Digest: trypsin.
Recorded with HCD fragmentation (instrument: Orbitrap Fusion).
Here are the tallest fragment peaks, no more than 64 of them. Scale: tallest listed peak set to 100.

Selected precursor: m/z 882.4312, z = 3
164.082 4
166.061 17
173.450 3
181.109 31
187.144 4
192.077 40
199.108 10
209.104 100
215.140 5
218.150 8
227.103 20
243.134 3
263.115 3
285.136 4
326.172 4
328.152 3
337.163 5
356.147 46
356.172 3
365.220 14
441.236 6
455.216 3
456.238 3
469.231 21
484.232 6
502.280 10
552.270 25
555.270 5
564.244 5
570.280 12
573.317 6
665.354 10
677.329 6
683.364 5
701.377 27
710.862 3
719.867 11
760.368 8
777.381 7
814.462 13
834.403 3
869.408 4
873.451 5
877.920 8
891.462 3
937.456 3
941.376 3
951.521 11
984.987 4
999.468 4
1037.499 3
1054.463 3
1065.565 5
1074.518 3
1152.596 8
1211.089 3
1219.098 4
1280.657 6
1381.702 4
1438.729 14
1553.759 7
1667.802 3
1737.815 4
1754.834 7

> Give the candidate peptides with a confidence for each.
AHPEELTISNN(deam)GTGASNHIGAAHFAK
Probability: 99%

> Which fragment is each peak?
mz,ion
181.109,a_2
187.144,int LT-CO
199.108,int PE-CO
209.104,b_2
215.140,int LT
218.150,y_2
227.103,int PE
243.134,int EL
285.136,int HF
337.163,int GAAH
356.147,int PEE
356.172,int AHF
365.220,y_3
469.231,int PEEL
502.280,y_4
564.244,b_5
570.280,int PEELT
573.317,y_5
677.329,b_6
683.364,int PEELTI
701.377,y_7
710.862,y_15-H2O²⁺
719.867,y_15²⁺
760.368,b_7-H2O
777.381,y_16²⁺
814.462,y_8
834.403,y_17²⁺
869.408,y_18-NH3²⁺
873.451,b_8-H2O
877.920,y_18²⁺
891.462,b_8
951.521,y_9
984.987,y_20²⁺
1065.565,y_10
1074.518,b_10-H2O
1152.596,y_11
1219.098,y_24²⁺
1280.657,y_13
1381.702,y_14
1438.729,y_15
1553.759,y_16
1667.802,y_17
1737.815,y_18-NH3
1754.834,y_18

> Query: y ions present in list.
y2, y3, y4, y5, y7, y8, y9, y10, y11, y13, y14, y15, y16, y17, y18, y20 and y24.

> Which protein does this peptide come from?
Recombinase RecA (HMPREF0397_1072, D5RCY7), residues 153 to 178.

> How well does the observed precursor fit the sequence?
The theoretical m/z is 882.4283, which gives an error of +3.3 ppm.